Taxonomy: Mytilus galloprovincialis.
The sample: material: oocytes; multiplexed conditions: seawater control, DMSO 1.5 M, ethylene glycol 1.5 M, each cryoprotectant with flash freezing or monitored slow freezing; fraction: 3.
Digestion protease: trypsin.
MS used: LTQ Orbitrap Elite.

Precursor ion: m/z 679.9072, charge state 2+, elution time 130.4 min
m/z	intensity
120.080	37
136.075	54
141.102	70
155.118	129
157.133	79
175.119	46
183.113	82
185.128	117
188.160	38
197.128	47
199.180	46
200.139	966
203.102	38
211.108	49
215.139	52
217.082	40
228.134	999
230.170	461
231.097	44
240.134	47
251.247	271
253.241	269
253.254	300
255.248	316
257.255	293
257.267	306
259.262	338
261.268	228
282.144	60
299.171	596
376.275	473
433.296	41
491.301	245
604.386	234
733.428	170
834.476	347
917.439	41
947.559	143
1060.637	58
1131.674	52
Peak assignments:
376.275 → y1+ +K(tmt)
491.301 → y2+ +D
604.386 → y3+ +I
733.428 → y4+ +E
834.476 → y5+ +T
947.559 → y6+ +I
1060.637 → y7+ +L
1131.674 → y8+ +A
228.134 → b2+ +NI
299.171 → b3+ +A
211.108 → b2-NH3+
282.144 → b3-NH3+
200.139 → a2+
157.133 → internal IA-CO
185.128 → internal IA
197.128 → internal IT-H2O
203.102 → internal TE-CO
215.139 → internal IT
231.097 → internal TE
230.170 → whole tag
Leading candidate: NIALITEIDK(tmt)
Confidence: 99%
Runners-up: none close
Modified residues: a TMT 6/10/11-plex tag on K10
Calculated monoisotopic mass: 1357.8020 Da
Bonds covered: 8 of 9
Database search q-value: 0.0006